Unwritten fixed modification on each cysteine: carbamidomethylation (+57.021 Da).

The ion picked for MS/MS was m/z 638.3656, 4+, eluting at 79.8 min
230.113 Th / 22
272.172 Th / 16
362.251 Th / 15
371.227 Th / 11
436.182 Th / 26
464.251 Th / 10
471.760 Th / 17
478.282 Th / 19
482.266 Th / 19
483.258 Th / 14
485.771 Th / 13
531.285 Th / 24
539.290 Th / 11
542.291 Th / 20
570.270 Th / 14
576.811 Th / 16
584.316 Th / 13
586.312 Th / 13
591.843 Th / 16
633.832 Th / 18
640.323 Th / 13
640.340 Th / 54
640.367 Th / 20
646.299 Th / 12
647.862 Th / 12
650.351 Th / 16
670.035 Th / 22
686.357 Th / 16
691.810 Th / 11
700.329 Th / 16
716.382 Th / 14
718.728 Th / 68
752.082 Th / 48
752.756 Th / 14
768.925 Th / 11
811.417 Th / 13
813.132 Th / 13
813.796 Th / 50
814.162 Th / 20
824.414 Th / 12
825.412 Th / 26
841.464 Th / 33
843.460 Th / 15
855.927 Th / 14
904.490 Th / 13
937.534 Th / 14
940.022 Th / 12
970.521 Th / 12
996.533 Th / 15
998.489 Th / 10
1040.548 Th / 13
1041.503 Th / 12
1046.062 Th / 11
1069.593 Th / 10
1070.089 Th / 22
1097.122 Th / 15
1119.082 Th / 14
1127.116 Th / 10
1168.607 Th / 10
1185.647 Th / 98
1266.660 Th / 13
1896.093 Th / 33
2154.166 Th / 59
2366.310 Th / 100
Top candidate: LAIVEELKELINPQENIKDTLK, probability 90%
Molecular formula: C114H196N28O37
Calculated mass: 2549.4316 Da
Error: +0.7 ppm
Explained intensity: 34%
Bonds covered: 7 of 21
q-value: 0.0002
Assignments: 371.227 (internal ELK) | 471.760 (y8-H2O++) | 584.316 (y10-H2O++) | 650.351 (y11++) | 718.728 (y18+++) | 813.132 (y21+++) | 940.022 (y16-NH3++) | 1127.116 (y19++) | 1168.607 (y10-NH3) | 1185.647 (y10) | 1896.093 (y16) | 2154.166 (y18) | 2366.310 (y20)

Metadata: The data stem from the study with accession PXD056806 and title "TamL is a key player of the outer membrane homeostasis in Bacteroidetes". In terms of species, the sample is from Flavobacterium johnsoniae. Conditions of this sample: medium: CYE medium. Enzyme: trypsin. The measurements were made on timsTOF Pro.